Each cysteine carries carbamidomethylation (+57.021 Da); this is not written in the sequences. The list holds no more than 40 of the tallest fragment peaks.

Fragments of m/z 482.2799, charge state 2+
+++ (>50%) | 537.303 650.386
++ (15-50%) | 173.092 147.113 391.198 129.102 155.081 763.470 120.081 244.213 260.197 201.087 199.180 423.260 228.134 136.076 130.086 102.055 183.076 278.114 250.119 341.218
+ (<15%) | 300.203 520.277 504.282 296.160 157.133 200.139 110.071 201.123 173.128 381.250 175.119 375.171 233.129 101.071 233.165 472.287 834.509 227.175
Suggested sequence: EALINYLK
Confidence in the match: very high, 99%
Elemental formula: C45H74N10O13 | Calculated mass: 962.5437 Da | Explained intensity: 78% | Species: Entamoeba histolytica | Order not shown by the fragments: none
Peak identities:
102.055 → a1
129.102 → y1-H2O
130.086 → y1-NH3
136.076 → immonium Y
147.113 → y1
173.092 → a2
183.076 → b2-H2O
199.180 → LI-CO internal
200.139 → IN-CO internal
201.087 → b2
227.175 → LI internal
228.134 → IN internal
250.119 → NY-CO internal
260.197 → y2
278.114 → NY internal
296.160 → b3-H2O
341.218 → LIN internal
391.198 → INY internal
423.260 → y3
504.282 → LINY internal
520.277 → y4-NH3
537.303 → y4
650.386 → y5
763.470 → y6
834.509 → y7

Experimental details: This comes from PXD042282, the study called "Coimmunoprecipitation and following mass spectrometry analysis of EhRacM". The sample was sourced from Entamoeba histolytica HM-1:IMSS. The digestion used trypsin. Instrument for these spectra: Orbitrap Fusion Lumos.